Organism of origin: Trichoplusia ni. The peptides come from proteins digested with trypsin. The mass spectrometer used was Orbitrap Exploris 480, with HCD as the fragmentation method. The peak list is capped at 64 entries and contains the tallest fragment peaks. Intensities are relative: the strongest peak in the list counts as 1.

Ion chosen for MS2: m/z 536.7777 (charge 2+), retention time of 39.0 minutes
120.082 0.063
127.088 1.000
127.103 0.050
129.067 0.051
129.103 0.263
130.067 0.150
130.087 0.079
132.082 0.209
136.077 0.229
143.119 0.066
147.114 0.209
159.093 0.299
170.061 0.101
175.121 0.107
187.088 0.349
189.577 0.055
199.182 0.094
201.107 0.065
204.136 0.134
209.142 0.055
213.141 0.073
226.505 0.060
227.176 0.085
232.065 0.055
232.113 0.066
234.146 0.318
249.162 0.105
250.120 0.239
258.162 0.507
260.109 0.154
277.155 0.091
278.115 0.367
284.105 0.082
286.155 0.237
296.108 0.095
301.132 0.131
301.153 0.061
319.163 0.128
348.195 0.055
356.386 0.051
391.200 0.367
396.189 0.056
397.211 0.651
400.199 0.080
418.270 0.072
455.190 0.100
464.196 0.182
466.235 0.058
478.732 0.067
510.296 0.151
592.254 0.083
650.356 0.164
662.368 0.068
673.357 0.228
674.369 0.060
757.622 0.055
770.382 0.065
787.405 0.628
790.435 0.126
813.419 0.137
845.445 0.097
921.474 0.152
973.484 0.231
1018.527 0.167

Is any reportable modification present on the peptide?
No, there is none to report.

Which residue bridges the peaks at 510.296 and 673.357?
The residue matching the gap of 163.061 is tyrosine (Y), residue mass 163.063.

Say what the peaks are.
129.103 -> y1-H2O, 130.087 -> y1-NH3, 136.077 -> Imm-Y, 147.114 -> y1, 159.093 -> Imm-W, 234.146 -> y2, 258.162 -> a2, 286.155 -> b2, 391.200 -> NYI internal, 397.211 -> y3, 400.199 -> b3, 464.196 -> WNY internal, 478.732 -> y7-NH3++, 510.296 -> y4, 673.357 -> y5, 770.382 -> y6-NH3, 787.405 -> y6, 973.484 -> y7

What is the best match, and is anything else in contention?
1) VWNYIYSK [0.99]

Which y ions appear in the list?
y1, y2, y3, y4, y5, y6 and y7.

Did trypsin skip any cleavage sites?
No site was missed.

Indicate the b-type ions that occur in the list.
b2 and b3.

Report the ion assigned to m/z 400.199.
The peak at m/z 400.199 is the ion b3, which here means the first 3 residues (VWN), charge 1+.